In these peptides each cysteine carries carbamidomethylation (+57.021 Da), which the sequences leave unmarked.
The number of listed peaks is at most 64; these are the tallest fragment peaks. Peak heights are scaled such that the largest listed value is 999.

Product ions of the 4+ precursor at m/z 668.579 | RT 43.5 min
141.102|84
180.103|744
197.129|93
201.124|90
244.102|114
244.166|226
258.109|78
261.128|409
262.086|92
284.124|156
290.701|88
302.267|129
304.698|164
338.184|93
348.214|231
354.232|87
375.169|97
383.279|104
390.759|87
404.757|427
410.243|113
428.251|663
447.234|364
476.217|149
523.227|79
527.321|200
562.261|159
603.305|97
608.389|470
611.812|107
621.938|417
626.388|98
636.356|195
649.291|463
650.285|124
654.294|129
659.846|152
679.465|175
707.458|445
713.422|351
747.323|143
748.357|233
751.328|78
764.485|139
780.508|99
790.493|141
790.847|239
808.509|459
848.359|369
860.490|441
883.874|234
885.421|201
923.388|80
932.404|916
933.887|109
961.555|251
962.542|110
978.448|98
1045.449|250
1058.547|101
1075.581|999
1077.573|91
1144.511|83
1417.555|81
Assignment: LRIPQVTPADSGEYVCHVSN[Deamidated]GAGSR
ID confidence: 0.99
Not ruled out: n/a
PTMs: deamidation on N20 | Calculated mass: 2670.2820 Da | Intensity explained: 50% | Cleavages seen: 16 of 24 | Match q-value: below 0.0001 | Measured neutral mass: 2670.287 Da
Fragment annotation: 932.40 [y18(2+)], 608.39 [b5], 649.29 [y7], 808.51 [b7], 707.46 [b6], 404.76 [b7(2+)], 621.94 [y18(3+)], 848.36 [y16(2+)], 447.23 [y5], 1045.45 [y10], 790.85 [y15(2+)], 883.87 [y17(2+)], 748.36 [y8], 885.42 [y9], 679.47 [a6], 304.70 [b5(2+)], 562.26 [y6], 284.12 [int. PAD], 747.32 [y14(2+)], 790.49 [b7-H2O], 654.29 [y12(2+)], 383.28 [b3], 780.51 [a7], 201.12 [int. VT], 354.23 [b6(2+)], 1144.51 [y11], 923.39 [y18-H2O(2+)], 523.23 [y10(2+)]

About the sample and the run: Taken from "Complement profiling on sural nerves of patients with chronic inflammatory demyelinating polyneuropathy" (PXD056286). Taxon: Homo sapiens. Sample details: material: sural nerve. The protein sample was treated with trypsin for digestion. Instrument: Q Exactive HF; fragmentation: HCD.